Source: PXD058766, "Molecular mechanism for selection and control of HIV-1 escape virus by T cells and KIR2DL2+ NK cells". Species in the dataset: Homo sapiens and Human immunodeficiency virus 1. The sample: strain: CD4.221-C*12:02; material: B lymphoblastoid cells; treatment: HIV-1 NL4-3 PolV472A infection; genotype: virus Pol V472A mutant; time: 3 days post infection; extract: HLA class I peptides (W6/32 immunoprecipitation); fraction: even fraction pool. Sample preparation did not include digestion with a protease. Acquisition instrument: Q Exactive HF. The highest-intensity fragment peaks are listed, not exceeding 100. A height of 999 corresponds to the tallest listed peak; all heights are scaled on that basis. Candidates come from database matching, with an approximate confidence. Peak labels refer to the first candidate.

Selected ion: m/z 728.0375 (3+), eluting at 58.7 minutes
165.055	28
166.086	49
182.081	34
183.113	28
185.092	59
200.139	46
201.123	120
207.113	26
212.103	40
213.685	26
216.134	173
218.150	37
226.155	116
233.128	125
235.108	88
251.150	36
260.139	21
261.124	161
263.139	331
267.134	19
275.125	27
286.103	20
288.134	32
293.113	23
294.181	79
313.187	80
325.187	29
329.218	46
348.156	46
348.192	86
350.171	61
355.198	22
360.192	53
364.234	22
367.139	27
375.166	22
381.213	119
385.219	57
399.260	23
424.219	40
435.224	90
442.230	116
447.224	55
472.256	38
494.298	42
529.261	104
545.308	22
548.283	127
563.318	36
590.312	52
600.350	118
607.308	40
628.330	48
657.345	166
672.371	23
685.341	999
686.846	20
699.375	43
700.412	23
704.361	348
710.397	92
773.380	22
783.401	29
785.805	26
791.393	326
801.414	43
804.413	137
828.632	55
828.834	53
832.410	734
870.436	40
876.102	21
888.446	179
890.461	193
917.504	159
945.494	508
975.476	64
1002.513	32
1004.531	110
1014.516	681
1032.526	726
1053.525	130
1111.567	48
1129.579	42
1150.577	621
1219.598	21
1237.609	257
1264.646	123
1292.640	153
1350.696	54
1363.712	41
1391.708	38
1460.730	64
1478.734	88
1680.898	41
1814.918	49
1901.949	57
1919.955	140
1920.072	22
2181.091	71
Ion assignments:
166.086	y1 +F
263.139	y2 +P
350.171	y3 +S
607.308	y5 +KE
704.361	y6 +P
791.393	y7 +S
890.461	y8 +V
1053.525	y9 +Y
1150.577	y10 +P
1237.609	y11 +S
1350.696	y12 +L
385.219	b3 +RVE
548.283	b4 +Y
685.341	b5 +H
832.410	b6 +F
945.494	b7 +L
1032.526	b8 +S
1129.579	b9 +P
1292.640	b10 +Y
1391.708	b11 +V
1478.734	b12 +S
1919.955	b16
773.380	y7-H2O
1219.598	y11-H2O
1014.516	b8-H2O
1111.567	b9-H2O
1460.730	b12-H2O
1814.918	b15-H2O
1901.949	b16-H2O
657.345	a5
804.413	a6
917.504	a7
1004.531	a8
1264.646	a10
1363.712	a11
183.113	int. LS-H2O
185.092	int. SP
201.123	int. LS
226.155	int. PK
233.128	int. PY-CO
261.124	int. PY
293.113	int. EY
313.187	int. SPK
348.156	int. SPY
348.192	int. FLS
355.198	int. PKE
360.192	int. PYV
442.230	int. SPKE
447.224	int. SPYV
672.371	int. PYVSPK
Top hit: RVEYHFLSPYVSPKESPF - 0.99
Modified residues: none
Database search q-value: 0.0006
Source protein: Transferrin receptor protein 1 (TFRC, P02786)
Taxon: Homo sapiens
Precursor neutral mass: 2181.091 Da
Stretches of unproven order: R1-E3, K14-E15